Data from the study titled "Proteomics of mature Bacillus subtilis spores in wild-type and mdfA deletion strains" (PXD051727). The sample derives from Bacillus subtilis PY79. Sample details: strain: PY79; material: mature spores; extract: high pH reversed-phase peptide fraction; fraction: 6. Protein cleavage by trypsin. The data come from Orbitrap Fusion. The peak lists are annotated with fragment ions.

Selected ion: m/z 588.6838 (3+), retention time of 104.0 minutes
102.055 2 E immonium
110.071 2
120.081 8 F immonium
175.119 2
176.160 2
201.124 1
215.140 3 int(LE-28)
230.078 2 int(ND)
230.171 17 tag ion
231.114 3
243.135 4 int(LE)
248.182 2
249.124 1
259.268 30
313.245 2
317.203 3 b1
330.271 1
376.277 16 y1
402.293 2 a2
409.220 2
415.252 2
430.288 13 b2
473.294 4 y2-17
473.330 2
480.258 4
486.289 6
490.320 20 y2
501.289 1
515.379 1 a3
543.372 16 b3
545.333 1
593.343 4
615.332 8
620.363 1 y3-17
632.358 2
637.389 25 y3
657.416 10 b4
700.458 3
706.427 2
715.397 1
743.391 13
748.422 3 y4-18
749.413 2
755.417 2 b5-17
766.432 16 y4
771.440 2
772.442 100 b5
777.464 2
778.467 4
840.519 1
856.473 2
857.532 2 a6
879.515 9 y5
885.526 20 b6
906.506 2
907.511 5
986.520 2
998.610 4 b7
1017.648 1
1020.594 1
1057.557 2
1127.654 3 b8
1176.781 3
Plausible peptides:
1) (+229.16)-SLLNDILEFNK(+229.16), secure, 99%
Formula: C75[13C]8H136N16[15N]2O23
Calculated monoisotopic mass: 1763.0235 Da
Intensity explained: 71%
From protein: Putative carbonic anhydrase YtiB (ytiB, O34872)
Likely interfering peptide: (+229.16)-QGAEQIEAILASFR (3+), giving 175.119: y1; 409.220: y3; 415.252: b2; 480.258: y4; 486.289: b3; 593.343: y5; 615.332: b4; 706.427: y6; 743.391: b5; 777.464: y7; 856.473: b6; 906.506: y8